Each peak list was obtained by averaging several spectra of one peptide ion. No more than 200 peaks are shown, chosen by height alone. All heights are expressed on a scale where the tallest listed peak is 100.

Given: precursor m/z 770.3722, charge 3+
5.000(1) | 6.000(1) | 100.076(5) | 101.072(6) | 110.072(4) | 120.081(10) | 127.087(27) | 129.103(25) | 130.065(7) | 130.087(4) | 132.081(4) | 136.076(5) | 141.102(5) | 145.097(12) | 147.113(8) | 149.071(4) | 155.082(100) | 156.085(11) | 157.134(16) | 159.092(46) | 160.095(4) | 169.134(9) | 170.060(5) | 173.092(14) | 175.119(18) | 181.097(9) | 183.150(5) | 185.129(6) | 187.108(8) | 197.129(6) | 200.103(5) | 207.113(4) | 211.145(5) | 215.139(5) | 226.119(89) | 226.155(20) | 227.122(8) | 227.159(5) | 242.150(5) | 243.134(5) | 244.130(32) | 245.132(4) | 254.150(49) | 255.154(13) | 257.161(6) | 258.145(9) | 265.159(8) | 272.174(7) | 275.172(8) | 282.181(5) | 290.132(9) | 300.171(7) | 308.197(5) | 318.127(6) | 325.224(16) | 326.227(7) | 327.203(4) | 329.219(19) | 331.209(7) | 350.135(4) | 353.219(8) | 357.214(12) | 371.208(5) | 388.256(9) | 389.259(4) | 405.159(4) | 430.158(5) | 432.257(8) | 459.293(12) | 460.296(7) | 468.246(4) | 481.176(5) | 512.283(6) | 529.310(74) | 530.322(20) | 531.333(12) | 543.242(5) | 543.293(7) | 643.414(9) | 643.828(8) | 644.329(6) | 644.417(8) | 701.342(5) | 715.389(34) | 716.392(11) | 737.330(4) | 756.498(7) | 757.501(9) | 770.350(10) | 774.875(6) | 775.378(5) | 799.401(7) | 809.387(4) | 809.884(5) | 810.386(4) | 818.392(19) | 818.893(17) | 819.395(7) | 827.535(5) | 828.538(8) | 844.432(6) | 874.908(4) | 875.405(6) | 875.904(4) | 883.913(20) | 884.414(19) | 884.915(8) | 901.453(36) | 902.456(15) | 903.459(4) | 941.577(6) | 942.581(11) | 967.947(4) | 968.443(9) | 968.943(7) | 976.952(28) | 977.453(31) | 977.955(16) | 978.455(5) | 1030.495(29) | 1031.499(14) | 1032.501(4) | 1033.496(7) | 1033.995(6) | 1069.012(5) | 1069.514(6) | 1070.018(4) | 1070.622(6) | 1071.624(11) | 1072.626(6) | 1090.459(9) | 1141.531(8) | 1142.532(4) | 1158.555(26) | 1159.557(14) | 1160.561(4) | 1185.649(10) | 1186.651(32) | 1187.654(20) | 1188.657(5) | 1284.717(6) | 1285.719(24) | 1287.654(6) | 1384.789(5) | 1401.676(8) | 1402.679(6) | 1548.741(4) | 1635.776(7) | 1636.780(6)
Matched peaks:
y1 +R	175.119
y3 +GV	331.209
y4 +T	432.257
y5 +P	529.310
y5^2	265.159
y6 +W	715.389
y7 +E	844.432
y8 +G	901.453
y9 +E	1030.495
y10 +Q	1158.555
y11^2 +K	643.828
y12 +D	1401.676
y12^2	701.342
y13 +F	1548.741
y13^2	774.875
y14 +S	1635.776
y14^2	818.392
y15^2 +M	883.913
y16^2 +W	976.952
y17^2 +I	1033.496
y18^2 +A	1069.012
b2 +AT	173.092
b3 +A	244.130
b4 +I	357.214
b5 +W	543.293
y2-NH3	257.161
y5-NH3	512.283
y10-NH3	1141.531
y14-H2O^2	809.387
y14-NH3^2	809.884
y15-H2O^2	874.908
y15-NH3^2	875.405
y16-H2O^2	967.947
y16-NH3^2	968.443
b2-H2O	155.082
b3-H2O	226.119
a2	145.097
a4	329.219
internal AI-CO	157.134
internal AI	185.129
internal TGV	258.145
internal IW-CO	272.174
internal WM-CO	290.132
internal IW	300.171
internal WM	318.127
internal SFD	350.135
internal AIW	371.208
internal WMS	405.159
internal MSFD	481.176
immonium Q	101.072
immonium F	120.081
immonium W	159.092
b2-H2O isotope	156.085
immonium W isotope	160.095
b3-H2O isotope	227.122
b3 isotope	245.132
y5 isotope	530.322
y5 2nd isotope	531.333
y11^2 isotope	644.329
y6 isotope	716.392
y13^2 isotope	775.378
y14-NH3^2 isotope	810.386
y14^2 isotope	818.893
y14^2 2nd isotope	819.395
y15-NH3^2 isotope	875.904
y15^2 isotope	884.414
y15^2 2nd isotope	884.915
y8 isotope	902.456
y8 2nd isotope	903.459
y16-NH3^2 isotope	968.943
y16^2 isotope	977.453
y16^2 2nd isotope	977.955
y16^2 3rd isotope	978.455
y9 isotope	1031.499
y9 2nd isotope	1032.501
y17^2 isotope	1033.995
y18^2 isotope	1069.514
y18^2 2nd isotope	1070.018
y10-NH3 isotope	1142.532
y10 isotope	1159.557
y10 2nd isotope	1160.561
y12 isotope	1402.679
y14 isotope	1636.780
First choice: ATAIWMSFDKQEGEWPTGVR (confidence 0.99)
Modified residues: none
Formula: C104H153N27O31S
Cleavages seen: 17 of 19
Residues the ladder does not order: A1-T2, G18-V19

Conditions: Sample source (organism): Escherichia coli. The technique used to fragment the peptides was HCD.